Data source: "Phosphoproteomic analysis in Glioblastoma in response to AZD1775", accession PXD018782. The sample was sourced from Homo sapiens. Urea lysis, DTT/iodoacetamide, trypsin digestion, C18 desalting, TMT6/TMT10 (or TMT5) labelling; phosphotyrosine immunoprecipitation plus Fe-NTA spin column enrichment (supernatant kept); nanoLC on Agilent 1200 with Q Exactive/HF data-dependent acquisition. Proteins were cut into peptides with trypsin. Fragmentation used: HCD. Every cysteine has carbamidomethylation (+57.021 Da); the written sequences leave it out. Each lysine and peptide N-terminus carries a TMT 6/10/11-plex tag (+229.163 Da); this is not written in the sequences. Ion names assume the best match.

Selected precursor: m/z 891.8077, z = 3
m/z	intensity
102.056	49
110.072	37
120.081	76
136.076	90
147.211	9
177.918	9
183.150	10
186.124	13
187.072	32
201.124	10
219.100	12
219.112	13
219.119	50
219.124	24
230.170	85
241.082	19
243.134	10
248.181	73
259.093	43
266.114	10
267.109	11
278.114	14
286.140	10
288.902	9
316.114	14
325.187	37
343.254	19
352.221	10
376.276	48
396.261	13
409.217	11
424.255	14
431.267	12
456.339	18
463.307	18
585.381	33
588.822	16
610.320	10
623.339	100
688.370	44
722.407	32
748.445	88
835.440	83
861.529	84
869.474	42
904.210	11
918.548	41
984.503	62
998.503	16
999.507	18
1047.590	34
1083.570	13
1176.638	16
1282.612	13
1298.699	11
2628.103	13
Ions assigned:
376.28: y1
463.31: y2
623.34: y3
722.41: y4
869.47: y5
984.50: y6
1083.57: y7
343.25: b1
456.34: b2
585.38: b3
748.45: b4
861.53: b5
918.55: b6
1047.59: b7
1176.64: b8
187.07: int GE
241.08: int EE-H2O
243.13: int IE
259.09: int EE
316.11: int GEE
102.06: imm. E
120.08: imm. F
136.08: imm. Y
230.17: whole tag
Top candidate: IIEYIGEEEATLVDFVCSK - 99%
Modifications: only the fixed ones
Chemical formula: C115[13C]8H195N23[15N]2O38S
Mass error: -0.4 ppm
Explained intensity: 62%
Cleavages seen: 15 of 18
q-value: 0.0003
From protein: RNA-binding protein 25 (RBM25, P49756)
Position in protein: 779-797
Residues whose order the peaks leave open: E9-L12